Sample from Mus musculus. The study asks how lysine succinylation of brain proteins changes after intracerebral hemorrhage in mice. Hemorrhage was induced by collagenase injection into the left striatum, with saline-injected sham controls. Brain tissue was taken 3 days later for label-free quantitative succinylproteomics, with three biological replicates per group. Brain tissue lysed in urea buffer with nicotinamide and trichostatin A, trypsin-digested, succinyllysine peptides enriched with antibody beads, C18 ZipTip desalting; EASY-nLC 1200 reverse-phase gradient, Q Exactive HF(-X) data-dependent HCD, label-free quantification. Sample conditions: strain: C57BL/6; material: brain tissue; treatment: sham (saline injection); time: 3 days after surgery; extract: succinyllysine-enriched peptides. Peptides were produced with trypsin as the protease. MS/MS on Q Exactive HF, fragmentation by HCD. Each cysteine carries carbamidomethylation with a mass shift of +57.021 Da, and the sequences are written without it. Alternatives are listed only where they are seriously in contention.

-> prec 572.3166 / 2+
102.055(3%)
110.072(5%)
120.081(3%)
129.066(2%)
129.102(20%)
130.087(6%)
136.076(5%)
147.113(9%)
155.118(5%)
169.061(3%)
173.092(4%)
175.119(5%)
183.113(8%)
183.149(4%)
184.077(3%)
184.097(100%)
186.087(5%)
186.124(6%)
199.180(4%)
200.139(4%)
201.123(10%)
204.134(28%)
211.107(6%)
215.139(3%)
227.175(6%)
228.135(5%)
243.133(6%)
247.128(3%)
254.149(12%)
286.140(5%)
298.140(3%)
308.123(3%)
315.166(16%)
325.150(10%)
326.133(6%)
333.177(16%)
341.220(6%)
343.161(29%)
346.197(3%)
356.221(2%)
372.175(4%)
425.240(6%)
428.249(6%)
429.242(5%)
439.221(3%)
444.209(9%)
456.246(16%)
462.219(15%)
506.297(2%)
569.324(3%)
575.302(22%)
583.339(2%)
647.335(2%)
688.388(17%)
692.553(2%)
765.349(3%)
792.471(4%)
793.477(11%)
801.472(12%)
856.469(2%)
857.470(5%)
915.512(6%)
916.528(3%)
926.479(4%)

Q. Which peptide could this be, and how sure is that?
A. K(+100.02)NIILEEGK
Probability correct: 99%
Other contenders: none found

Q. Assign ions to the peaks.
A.
343.161  b2+
204.134  y2+
575.302  y5+
129.102  y1-H2O+
688.388  y6+
333.177  y3+
315.166  a2+
456.246  b3+
462.219  y4+
801.472  y7+
325.150  b2-H2O+
201.123  a1+
147.113  y1+
444.209  y4-H2O+
428.249  a3+
915.512  y8+
227.175  internal-II
130.087  y1-NH3+
243.133  internal-LE
326.133  b2-NH3+
186.124  y2-H2O+
341.220  internal-NII
228.135  internal-NI
200.139  internal-NI-CO
199.180  internal-II-CO
372.175  internal-LEE
102.055  imm E
215.139  internal-LE-CO
439.221  b3-NH3+
569.324  b4+

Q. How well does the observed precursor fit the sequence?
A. The m/z calculates to 572.3164, so the error is +0.3 ppm.